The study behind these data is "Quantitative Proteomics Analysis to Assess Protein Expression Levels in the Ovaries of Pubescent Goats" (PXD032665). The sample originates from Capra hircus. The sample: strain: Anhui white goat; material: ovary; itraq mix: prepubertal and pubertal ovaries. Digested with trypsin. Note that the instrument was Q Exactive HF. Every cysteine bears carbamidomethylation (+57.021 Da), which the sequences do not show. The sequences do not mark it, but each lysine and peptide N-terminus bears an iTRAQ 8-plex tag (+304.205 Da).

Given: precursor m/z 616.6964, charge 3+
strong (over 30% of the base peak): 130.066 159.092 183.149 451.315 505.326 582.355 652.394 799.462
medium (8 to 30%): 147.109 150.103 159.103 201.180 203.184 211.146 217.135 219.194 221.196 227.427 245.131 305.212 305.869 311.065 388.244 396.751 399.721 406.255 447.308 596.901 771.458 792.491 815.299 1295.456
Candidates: {"TVFFWAPIMK": "firm, 99%"}
Theoretical neutral mass: 1847.0629 Da; Precursor mass error: +2.4 ppm; Intensity explained: 55%; Bond coverage: 7 of 9; Precursor neutral mass: 1847.067 Da
Ions assigned: {"451.315": "y1", "582.355": "y2", "792.491": "y4", "396.751": "y4++", "406.255": "b1", "505.326": "b2", "652.394": "b3", "799.462": "b4", "217.135": "IM-CO internal", "245.131": "IM internal", "159.092": "Imm-W", "305.212": "tag ion"}